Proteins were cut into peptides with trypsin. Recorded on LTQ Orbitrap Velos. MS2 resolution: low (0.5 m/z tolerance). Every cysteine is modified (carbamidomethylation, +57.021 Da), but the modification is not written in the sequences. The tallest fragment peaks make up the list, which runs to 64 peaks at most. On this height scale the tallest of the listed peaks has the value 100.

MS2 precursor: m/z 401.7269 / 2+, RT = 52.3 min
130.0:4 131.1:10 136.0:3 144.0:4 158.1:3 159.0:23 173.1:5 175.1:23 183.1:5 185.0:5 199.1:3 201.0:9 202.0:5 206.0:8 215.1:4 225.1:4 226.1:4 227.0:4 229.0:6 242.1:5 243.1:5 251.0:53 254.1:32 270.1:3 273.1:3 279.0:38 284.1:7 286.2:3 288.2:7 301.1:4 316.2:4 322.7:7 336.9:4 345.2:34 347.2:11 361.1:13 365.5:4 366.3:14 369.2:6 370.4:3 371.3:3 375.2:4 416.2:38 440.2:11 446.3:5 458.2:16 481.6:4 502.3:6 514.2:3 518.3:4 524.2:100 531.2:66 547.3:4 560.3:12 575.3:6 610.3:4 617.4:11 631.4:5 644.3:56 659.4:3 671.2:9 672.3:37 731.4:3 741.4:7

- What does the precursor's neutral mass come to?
  801.439 Da, where the mass equals 2 times (m/z − 1.00728).

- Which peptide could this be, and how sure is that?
  ASLDAGLR
Reliability: 99%

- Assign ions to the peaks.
  131.1 = a2, 158.1 = y1-NH3, 159.0 = b2, 175.1 = y1, 254.1 = b3-H2O, 270.1 = y2-H2O, 288.2 = y2, 345.2 = y3, 366.3 = y7(2+), 416.2 = y4, 440.2 = b5-H2O, 458.2 = b5, 514.2 = y5-NH3, 531.2 = y5, 610.3 = b7-H2O, 644.3 = y6, 731.4 = y7

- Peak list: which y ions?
  y1, y2, y3, y4, y5, y6 and y7.

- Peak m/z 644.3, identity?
  The signal at m/z 644.3 is annotated y6: the last 6 residues (LDAGLR), charge 1+.

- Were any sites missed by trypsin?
  It has none.